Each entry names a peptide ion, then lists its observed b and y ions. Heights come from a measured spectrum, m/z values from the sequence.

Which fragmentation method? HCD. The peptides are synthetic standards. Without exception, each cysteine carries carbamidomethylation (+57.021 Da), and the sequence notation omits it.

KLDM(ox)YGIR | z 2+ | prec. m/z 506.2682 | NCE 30
• 175.119	21 y1
• 242.186	16 b2
• 288.203	2 y2
• 345.224	13 y3
• 357.213	17 b3
• 442.221	2 y7^2
• 504.249	2 b4
• 508.288	20 y4
• 655.323	33 y5
• 724.333	4 b6
• 770.350	100 y6
• 837.417	6 b7
• 883.434	84 y7

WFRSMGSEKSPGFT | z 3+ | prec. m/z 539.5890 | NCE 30
• 120.066	100 y1
• 267.134	16 y2
• 421.208	18 y4
• 508.240	6 y5
• 555.263	4 b9^2
• 577.288	3 b4
• 598.779	13 b10^2
• 636.335	7 y6
• 642.306	17 y12^2
• 647.306	7 b11^2
• 675.817	52 b12^2
• 708.329	12 b5
• 715.840	41 y13^2
• 749.351	37 b13^2
• 765.350	14 b6
• 852.382	10 b7
• 909.431	3 y9
• 981.425	21 b8
• 1109.520	6 b9
• 1196.552	3 b10

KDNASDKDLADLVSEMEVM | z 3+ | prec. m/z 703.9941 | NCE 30
• 150.058	94 y1
• 244.129	4 b2
• 249.127	56 y2
• 358.172	2 b3
• 378.169	2 y3
• 429.209	5 b4
• 516.241	2 b5
• 529.759	5 b10^2
• 587.273	13 b11^2
• 631.268	10 b6
• 643.815	25 b12^2
• 693.349	44 b13^2
• 736.865	16 b14^2
• 759.363	5 b7
• 801.386	94 b15^2
• 866.907	46 b16^2
• 874.390	6 b8
• 931.428	100 b17^2
• 980.962	12 b18^2
• 987.474	6 b9
• 1058.511	5 b10
• 1173.538	6 b11
• 1286.622	4 b12
• 1385.691	6 b13

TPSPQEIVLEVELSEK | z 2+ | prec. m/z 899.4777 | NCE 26
• 147.113	7 y1
• 199.108	22 b2
• 276.155	6 y2
• 286.140	16 b3
• 363.187	14 y3
• 476.271	13 y4
• 511.251	6 b5
• 605.314	15 y5
• 640.294	12 b6
• 704.383	13 y6
• 753.378	13 b7
• 756.911	100 y13^2
• 800.427	59 y14^2
• 833.425	18 y7
• 848.954	27 y15^2
• 852.446	12 b8
• 946.509	31 y8
• 965.530	7 b9
• 1045.578	37 y9
• 1094.573	8 b10
• 1158.662	21 y10
• 1193.641	6 b11
• 1287.704	18 y11
• 1322.684	5 b12
• 1415.763	5 y12
• 1512.816	22 y13
• 1599.848	8 y14

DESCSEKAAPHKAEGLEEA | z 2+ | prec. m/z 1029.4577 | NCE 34
• 245.077	73 b2
• 332.109	33 b3
• 670.799	29 b12^2
• 706.317	34 b13^2
• 770.838	22 b14^2
• 846.420	61 y8
• 855.891	38 b16^2
• 907.346	78 b8
• 920.413	39 b17^2
• 978.383	100 b9
• 984.934	28 b18^2
• 1080.532	96 y10
• 1151.569	28 y11
• 1212.495	29 b11
• 1222.606	27 y12
• 1340.590	25 b12

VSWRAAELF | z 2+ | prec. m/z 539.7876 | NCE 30
• 166.086	62 y1
• 187.108	10 b2
• 279.170	20 y2
• 336.185	2 b6^2
• 400.706	7 b7^2
• 408.213	2 y3
• 457.248	2 b8^2
• 529.288	5 b4
• 600.325	2 b5
• 671.362	11 b6
• 706.388	4 y6
• 800.405	100 b7
• 892.468	15 y7
• 913.489	51 b8
• 979.500	16 y8

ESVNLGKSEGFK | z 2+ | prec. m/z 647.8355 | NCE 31
• 147.113	17 y1
• 217.082	19 b2
• 294.181	6 y2
• 316.150	4 b3
• 351.203	20 y3
• 376.701	1 y7^2
• 430.193	12 b4
• 433.243	5 y8^2
• 472.738	1 b9^2
• 480.245	7 y4
• 490.264	25 y9^2
• 539.798	25 y10^2
• 543.277	6 b5
• 567.277	32 y5
• 583.314	23 y11^2
• 695.372	11 y6
• 752.394	100 y7
• 865.478	38 y8
• 944.468	4 b9
• 979.521	60 y9
• 1001.490	2 b10
• 1078.589	12 y10
• 1148.558	4 b11
• 1165.621	1 y11